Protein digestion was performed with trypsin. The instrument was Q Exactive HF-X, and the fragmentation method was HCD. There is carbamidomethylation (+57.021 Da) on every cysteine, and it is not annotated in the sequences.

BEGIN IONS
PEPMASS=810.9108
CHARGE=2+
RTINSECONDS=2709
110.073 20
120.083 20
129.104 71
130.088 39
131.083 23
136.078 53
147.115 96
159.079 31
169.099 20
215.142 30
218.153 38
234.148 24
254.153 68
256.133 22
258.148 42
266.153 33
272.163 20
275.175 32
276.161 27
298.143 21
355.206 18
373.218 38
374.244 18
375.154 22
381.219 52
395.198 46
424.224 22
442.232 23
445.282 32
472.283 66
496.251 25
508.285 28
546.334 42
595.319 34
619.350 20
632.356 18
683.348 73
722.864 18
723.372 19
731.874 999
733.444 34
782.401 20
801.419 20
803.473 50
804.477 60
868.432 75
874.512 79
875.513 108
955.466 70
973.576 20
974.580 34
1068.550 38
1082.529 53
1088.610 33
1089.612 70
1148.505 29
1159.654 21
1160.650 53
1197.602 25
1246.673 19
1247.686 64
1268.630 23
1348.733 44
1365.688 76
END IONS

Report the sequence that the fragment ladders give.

A neutral mass of 1619.807 Da follows from the precursor at m/z 810.9108 with charge 2+.

y series | from C-terminus | start H2O + H+ (19.018):
y1 147.115: +128.097 = K
y2 218.153: +71.038 = A
y3 381.219: +163.066 = Y
y4 496.251: +115.032 = D
y(n) 868.432: +372.181 = a stretch of undetermined residues
y(n) 955.466: +87.034 = S
y(n) 1068.550: +113.084 = L/I
y(n) 1197.602: +129.052 = E
y(n) 1268.630: +71.028 = A
y(n) 1365.688: +97.058 = P
Step from the last y ion to MH+: 255.13 = a stretch of undetermined residues

Beginning at a proton (1.007), read the b ions from the N-terminus:
b2 159.079: +158.072 = tentatively A + S, or G + T, order unknown
b3 256.133: +97.054 = P
b5 424.224: +168.091 = tentatively A + P, order unknown

These singly charged ions give only part of the sequence: [158.072 Da]PPAELS[372.181 Da]DYAK. L stands for leucine or isoleucine, which have the same mass.

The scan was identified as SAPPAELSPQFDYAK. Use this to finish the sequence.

158.072: SA, 158.069 by calculation
372.181: PQF, 372.180 by calculation
Calculated mass 1619.783 Da; observed 1619.807 Da.

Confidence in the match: almost certain
Fragment assignments:
- 120.08: immonium F
- 129.10: y1-H2O
- 130.09: y1-NH3
- 131.08: a2
- 136.08: immonium Y
- 147.12: y1
- 159.08: b2
- 169.10: int. AP
- 218.15: y2
- 256.13: b3
- 266.15: int. APP
- 298.14: int. PAE
- 381.22: y3
- 395.20: int. PPAE
- 424.22: b5
- 496.25: y4
- 508.29: int. PPAEL
- 595.32: int. PPAELS
- 683.35: y12^2+
- 722.86: y13-H2O^2+
- 723.37: y13-H2O^2+ isotope
- 731.87: y13^2+
- 868.43: y7
- 955.47: y8
- 1068.55: y9
- 1197.60: y10
- 1268.63: y11
- 1365.69: y12
Looks chimeric with: GTITSADVAASVTAVQK, charge 2, m/z 809.95; its peaks: b3 272.16, y2 275.18, y3 374.24, y4 445.28, y5 546.33, y8 803.47, y9 874.51, y10 973.58, y11 1088.61, y12 1159.65, y13 1246.67